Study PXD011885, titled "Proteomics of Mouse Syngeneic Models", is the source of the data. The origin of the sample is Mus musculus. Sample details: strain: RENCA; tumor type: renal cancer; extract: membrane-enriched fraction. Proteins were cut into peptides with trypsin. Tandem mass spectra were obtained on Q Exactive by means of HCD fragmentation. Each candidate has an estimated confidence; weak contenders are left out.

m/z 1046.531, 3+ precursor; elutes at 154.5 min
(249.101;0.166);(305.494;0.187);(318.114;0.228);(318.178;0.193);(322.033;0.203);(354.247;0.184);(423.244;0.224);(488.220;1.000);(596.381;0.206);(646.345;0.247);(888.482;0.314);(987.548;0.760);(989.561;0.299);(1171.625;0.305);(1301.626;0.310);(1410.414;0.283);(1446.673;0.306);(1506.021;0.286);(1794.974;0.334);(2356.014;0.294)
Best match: VGEMAPPNAYTVTDLVEYSIVIEQLSNGK (very likely)
PTMs: none
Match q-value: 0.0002
Protein: Dolichyl-diphosphooligosaccharide--protein glycosyltransferase 48 kDa subunit (Ddost, Q3UG68)
Protein positions: 301-329
Taxon: Mus musculus
Order not fixed by the main ion series: V1-A5, P6-N8, A9-D14, L15-I20, I22-E23, Q24-S26, N27-K29
Assigned peaks: 488.220 -> b5, 987.548 -> y9, 888.482 -> y8, 1446.673 -> b14, 1171.625 -> y21++, 646.345 -> y6, 318.114 -> int. GEM, 318.178 -> y3